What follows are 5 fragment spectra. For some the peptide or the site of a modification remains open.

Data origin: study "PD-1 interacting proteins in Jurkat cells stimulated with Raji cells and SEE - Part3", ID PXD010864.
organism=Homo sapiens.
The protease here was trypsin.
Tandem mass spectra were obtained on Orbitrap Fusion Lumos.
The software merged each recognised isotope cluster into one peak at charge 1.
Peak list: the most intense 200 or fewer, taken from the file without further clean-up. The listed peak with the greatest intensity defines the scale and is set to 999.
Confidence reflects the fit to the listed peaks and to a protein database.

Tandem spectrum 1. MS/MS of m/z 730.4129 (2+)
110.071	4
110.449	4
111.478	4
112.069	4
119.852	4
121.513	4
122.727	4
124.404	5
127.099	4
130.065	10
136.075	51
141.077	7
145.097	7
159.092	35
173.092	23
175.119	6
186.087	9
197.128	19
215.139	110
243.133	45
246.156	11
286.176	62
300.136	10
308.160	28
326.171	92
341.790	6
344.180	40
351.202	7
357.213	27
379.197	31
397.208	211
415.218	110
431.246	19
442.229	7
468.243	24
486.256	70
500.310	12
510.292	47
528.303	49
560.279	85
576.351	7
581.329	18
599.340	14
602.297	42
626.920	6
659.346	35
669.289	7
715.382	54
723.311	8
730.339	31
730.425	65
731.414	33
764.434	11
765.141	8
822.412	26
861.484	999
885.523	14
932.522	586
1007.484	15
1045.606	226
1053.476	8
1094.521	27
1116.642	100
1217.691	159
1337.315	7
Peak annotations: 576.35 y4, 764.43 y6 +ST, 861.48 y7 +P, 431.25 y7++, 932.52 y8 +A, 1045.61 y9 +L, 1116.64 y10 +A, 1217.69 y11 +T, 243.13 b2 +EI, 344.18 b3 +T, 415.22 b4 +A, 528.30 b5 +L, 599.34 b6 +A, 326.17 b3-H2O, 397.21 b4-H2O, 510.29 b5-H2O, 581.33 b6-H2O, 215.14 a2, 500.31 a5, 145.10 TA-CO internal, 173.09 TA internal, 286.18 ITA internal, 357.21 TALA internal, 602.30 PSTM[Carbamidomethyl]K internal, 715.38 PSTM[Carbamidomethyl]KI internal
What it could be:
1. EITALAPSTM[Carbamidomethyl]KIK 40%
2. EITALAPSTMK[Carbamidomethyl]IK 30%
The fragments leave the site open.

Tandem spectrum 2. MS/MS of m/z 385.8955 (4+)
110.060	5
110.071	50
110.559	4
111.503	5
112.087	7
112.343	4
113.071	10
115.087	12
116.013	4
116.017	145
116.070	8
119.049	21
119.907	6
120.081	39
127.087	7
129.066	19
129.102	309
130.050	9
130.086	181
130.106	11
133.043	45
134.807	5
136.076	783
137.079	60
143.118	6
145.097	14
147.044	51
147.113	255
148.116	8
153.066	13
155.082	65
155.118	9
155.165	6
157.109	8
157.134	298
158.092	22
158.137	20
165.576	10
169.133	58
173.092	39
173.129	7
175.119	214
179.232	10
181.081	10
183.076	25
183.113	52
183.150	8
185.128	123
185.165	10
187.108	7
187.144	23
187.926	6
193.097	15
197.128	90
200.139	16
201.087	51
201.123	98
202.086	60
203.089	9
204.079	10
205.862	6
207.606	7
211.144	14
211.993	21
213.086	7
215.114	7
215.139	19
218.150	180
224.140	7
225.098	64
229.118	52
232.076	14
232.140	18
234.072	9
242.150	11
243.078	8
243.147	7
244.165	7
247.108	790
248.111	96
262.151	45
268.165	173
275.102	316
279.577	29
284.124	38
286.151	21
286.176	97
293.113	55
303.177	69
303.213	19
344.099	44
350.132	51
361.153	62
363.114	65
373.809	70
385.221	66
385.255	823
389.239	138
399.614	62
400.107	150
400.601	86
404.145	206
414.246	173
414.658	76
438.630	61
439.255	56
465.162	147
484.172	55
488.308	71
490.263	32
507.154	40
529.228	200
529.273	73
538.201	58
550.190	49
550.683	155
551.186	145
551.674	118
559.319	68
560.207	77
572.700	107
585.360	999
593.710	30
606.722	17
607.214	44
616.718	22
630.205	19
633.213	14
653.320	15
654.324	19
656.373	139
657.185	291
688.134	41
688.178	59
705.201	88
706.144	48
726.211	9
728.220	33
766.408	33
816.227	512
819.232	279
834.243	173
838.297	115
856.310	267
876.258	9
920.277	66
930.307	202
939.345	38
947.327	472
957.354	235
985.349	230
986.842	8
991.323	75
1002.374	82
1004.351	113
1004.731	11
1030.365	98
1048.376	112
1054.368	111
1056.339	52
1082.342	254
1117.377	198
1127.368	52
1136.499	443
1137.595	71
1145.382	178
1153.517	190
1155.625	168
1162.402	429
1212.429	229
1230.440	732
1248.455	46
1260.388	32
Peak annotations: 147.11 y1 +K, 218.15 y2 +A, 705.20 y5 +E[Cation:Ca]C[Carbamidomethyl]C[Carbamidomethyl], 834.24 y6 +E, 947.33 y7 +L, 1048.38 y8 +T, 560.21 y9++ +A, 1248.46 y10 +E, 293.11 b2 +EY, 129.10 y1-H2O, 130.09 y1-NH3, 200.14 y2-H2O, 201.12 y2-NH3, 361.15 y3-NH3, 181.08 y3-NH3++, 688.18 y5-NH3, 344.10 y5-H2O++, 816.23 y6-H2O, 930.31 y7-NH3, 465.16 y7-H2O++, 1030.37 y8-H2O, 1230.44 y10-H2O, 275.10 b2-H2O, 404.15 b3-H2O, 985.35 b8-H2O, 1145.38 b9-H2O, 268.17 ATL-H2O internal, 286.18 ATL internal, 133.04 imm C(cam), 136.08 imm Y, 130.11 y1-H2O iso1, 137.08 imm Y iso1, 148.12 y1 iso1
What it could be:
1. EYEATLEEC[Carbamidomethyl]C[Carbamidomethyl]AK and a calcium ion in place of two protons (+37.947 Da), position not fixed by the fragments 90%

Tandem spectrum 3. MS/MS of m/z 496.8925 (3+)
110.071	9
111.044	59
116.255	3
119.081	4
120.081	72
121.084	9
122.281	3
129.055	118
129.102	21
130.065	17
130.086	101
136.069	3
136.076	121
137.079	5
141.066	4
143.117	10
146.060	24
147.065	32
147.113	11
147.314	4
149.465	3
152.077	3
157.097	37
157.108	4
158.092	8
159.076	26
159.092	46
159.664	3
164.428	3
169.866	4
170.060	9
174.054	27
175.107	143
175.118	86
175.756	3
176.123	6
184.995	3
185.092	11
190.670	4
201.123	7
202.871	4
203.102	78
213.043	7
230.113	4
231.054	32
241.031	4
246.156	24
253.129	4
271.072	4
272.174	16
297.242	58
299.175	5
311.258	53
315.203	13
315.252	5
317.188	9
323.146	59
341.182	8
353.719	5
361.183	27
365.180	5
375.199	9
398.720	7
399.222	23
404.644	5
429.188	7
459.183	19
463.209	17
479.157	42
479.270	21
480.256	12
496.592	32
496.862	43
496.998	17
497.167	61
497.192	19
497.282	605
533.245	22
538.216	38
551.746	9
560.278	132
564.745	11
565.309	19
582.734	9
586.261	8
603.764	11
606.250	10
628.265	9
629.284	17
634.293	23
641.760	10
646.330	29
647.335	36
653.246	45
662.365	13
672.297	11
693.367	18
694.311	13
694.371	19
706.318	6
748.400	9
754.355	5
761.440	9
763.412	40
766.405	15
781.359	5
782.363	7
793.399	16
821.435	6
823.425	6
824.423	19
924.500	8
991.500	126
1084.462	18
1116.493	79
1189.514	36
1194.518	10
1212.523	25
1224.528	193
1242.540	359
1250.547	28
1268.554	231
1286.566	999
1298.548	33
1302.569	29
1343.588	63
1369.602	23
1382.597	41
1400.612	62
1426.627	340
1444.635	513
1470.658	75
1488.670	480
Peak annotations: no assignments
What it could be: no confident match

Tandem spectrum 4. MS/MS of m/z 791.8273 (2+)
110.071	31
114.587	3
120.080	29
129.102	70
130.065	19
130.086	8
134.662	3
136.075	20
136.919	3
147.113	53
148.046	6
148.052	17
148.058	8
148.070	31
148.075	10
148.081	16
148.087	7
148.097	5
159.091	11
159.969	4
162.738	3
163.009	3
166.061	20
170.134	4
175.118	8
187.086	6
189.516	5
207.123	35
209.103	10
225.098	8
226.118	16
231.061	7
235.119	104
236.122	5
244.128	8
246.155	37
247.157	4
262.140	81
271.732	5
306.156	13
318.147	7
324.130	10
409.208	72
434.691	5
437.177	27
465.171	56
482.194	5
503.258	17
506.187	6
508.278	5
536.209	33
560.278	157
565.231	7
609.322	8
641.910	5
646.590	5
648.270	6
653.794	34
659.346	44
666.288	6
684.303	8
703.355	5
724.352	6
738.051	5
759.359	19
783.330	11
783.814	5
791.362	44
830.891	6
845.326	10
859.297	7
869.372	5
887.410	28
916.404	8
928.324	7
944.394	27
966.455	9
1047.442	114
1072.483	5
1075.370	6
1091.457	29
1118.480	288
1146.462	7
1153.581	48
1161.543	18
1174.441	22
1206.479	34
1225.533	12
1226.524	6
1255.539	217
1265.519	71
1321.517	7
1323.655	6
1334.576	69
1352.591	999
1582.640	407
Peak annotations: 147.11 y1 +K, 262.14 y2 +D, 409.21 y3 +F, 508.28 y4 +V, 609.32 y5 +T, 724.35 y6 +S[Formyl], 887.41 y7 +Y, 1047.44 y8 +C[Carbamidomethyl], 1118.48 y9 +A, 1255.54 y10 +H, 1352.59 y11 +P, 231.06 b2 +DD, 465.17 b4 +PH, 536.21 b5 +A, 859.30 b7 +C[Carbamidomethyl]Y, 1075.37 b9 +S[Formyl]T, 1174.44 b10 +V, 1321.52 b11 +F, 129.10 y1-H2O, 130.09 y1-NH3, 244.13 y2-H2O, 1334.58 y11-H2O, 437.18 a4, 1582.64 p, 207.12 PH-CO internal, 209.10 HA internal, 235.12 PH internal, 306.16 PHA internal, 110.07 imm H, 120.08 imm F, 136.08 imm Y, 236.12 PH internal iso1
What it could be:
1. DDPHAC[Carbamidomethyl]YS[Formyl]TVFDK 45%
2. DDPHAC[Carbamidomethyl]YST[Formyl]VFDK 40%
The fragments leave the site open.

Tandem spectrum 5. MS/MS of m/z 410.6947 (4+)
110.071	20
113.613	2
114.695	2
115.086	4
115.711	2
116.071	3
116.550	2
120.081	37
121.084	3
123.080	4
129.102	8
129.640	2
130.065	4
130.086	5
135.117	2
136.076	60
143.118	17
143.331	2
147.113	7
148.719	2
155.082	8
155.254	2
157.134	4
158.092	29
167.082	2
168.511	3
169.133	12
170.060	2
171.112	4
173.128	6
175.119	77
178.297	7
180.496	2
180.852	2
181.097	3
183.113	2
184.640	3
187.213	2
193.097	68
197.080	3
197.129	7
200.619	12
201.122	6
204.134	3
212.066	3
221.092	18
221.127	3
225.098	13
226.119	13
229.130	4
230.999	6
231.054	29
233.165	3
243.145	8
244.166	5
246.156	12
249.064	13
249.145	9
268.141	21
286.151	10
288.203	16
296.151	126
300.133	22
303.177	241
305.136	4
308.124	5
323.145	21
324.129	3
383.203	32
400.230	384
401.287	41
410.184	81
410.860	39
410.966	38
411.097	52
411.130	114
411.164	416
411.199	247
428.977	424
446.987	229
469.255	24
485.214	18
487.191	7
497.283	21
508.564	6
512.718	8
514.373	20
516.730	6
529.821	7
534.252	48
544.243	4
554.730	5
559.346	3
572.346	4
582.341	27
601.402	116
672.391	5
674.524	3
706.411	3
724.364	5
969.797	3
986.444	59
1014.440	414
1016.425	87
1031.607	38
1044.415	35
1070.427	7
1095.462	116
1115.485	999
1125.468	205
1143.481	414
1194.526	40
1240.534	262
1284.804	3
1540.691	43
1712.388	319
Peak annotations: 175.12 y1 +R, 246.16 y2 +A, 303.18 y3 +G, 400.23 y4 +P, 200.62 y4++, 497.28 y5 +P, 249.15 y5++, 1540.69 y14, 171.11 b2 +VA, 1143.48 b10, 1240.53 b11 +P, 158.09 y1-NH3, 229.13 y2-NH3, 286.15 y3-NH3, 383.20 y4-NH3, 324.13 y6-NH3++, 1125.47 b10-H2O, 143.12 a2, 1115.49 a10, 226.12 PGA internal, 136.08 imm Y, 201.12 y4++ iso1
What it could be:
1. VALVYGQMNEPPGAR + a calcium ion in place of two protons (+37.947 Da) (site open) 40%